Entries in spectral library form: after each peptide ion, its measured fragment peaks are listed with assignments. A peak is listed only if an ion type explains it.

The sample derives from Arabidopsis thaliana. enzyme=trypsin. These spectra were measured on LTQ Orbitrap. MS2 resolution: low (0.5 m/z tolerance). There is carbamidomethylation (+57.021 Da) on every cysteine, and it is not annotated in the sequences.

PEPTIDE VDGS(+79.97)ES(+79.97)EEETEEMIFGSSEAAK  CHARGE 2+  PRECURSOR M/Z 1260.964
505.35=0.03[y_5+] 592.34=0.03[y_6+] 649.34=0.14[y_7+] 650.22=0.04[y_7+ iso1] 766.18=0.03[b_7-H3PO4+] 778.31=0.04[y_8-H2O+] 796.43=0.36[y_8+] 797.44=0.11[y_8+ iso1] 895.19=0.05[b_8-H3PO4+] 909.51=0.12[y_9+]
910.39=0.05[y_9+ iso1] 1024.19=0.07[b_9-H3PO4+] 1025.28=0.03[b_9-H3PO4+ iso1] 1040.44=0.09[y_10+] 1041.56=0.05[y_10+ iso1] 1104.89=0.05[y_20-H3PO4++] 1122.31=0.02[b_9+] 1125.32=0.03[b_10-H3PO4+] 1151.45=0.02[y_11-H2O+] 1154.20=0.13[y_20++]
1169.45=0.11[y_11+] 1170.36=0.06[y_11+ iso1] 1212.13=1.00[prec-H3PO4++] 1298.42=0.06[y_12+] 1299.54=0.03[y_12+ iso1] 1383.43=0.05[b_12-H3PO4+] 1399.51=0.14[y_13+] 1400.66=0.07[y_13+ iso1] 1481.36=0.02[b_12+] 1510.48=0.02[y_14-H2O+]
1511.51=0.04[y_14-NH3+] 1514.40=0.05[b_13-H3PO4+] 1515.32=0.02[b_13-H3PO4+ iso1] 1528.53=0.08[y_14+] 1529.56=0.09[y_14+ iso1] 1612.29=0.02[b_13+] 1627.36=0.13[b_14-H3PO4+] 1628.44=0.07[b_14-H3PO4+ iso1] 1657.57=0.07[y_15+] 1658.47=0.05[y_15+ iso1]
1707.43=0.03[b_14-H2O+] 1708.33=0.01[b_14-H2O+ iso1] 1725.30=0.06[b_14+] 1774.43=0.09[b_15-H3PO4+] 1775.42=0.04[b_15-H3PO4+ iso1] 1855.70=0.02[y_17-H3PO4+] 1918.56=0.02[b_17-H3PO4+] 1953.60=0.03[y_17+] 1954.71=0.04[y_17+ iso1]
Chance of being right: 0.99